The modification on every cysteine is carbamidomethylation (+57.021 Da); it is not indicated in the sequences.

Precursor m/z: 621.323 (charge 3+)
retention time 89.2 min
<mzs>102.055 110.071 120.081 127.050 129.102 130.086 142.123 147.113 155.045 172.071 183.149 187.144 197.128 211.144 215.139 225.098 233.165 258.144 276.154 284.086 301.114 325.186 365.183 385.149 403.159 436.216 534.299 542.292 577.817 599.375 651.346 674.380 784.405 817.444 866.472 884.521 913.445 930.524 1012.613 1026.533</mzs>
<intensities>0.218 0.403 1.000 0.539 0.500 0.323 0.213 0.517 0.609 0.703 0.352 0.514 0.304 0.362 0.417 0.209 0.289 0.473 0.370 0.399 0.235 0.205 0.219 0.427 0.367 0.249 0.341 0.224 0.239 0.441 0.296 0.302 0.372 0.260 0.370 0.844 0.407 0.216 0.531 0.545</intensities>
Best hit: GNEFLFSHLW[+31.9898]PLIEK
Certainty: fairly confident, 90%
PTMs: dioxidation on W10; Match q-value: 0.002; Protein match: Isoamyl acetate-hydrolyzing esterase 1 homolog (IAH1, Q2TAA2); Residues the ladder does not order: G1-N2, F4-L5, P11-I13
Marked peaks: 102.055 is immonium E, 110.071 is immonium H, 120.081 is immonium F, 129.102 is y1-18, 130.086 is y1-17, 147.113 is y1, 155.045 is b2-17, 172.071 is b2, 183.149 is internal PL-28, 211.144 is internal PL, 225.098 is internal SH, 258.144 is y2-18, 276.154 is y2, 284.086 is b3-17, 301.114 is b3, 534.299 is y8^2, 542.292 is internal LW[+31.9898]PL, 577.817 is y9^2, 599.375 is y5, 651.346 is y10^2, 817.444 is y6, 930.524 is y7

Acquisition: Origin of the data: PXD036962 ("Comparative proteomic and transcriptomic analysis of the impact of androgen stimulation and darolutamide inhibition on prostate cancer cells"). Sample: Homo sapiens. Experimental condition: strain: VCaP; material: prostate cancer cell line. Digest: trypsin. For these measurements the instrument was Q Exactive Plus and fragmentation was done by HCD.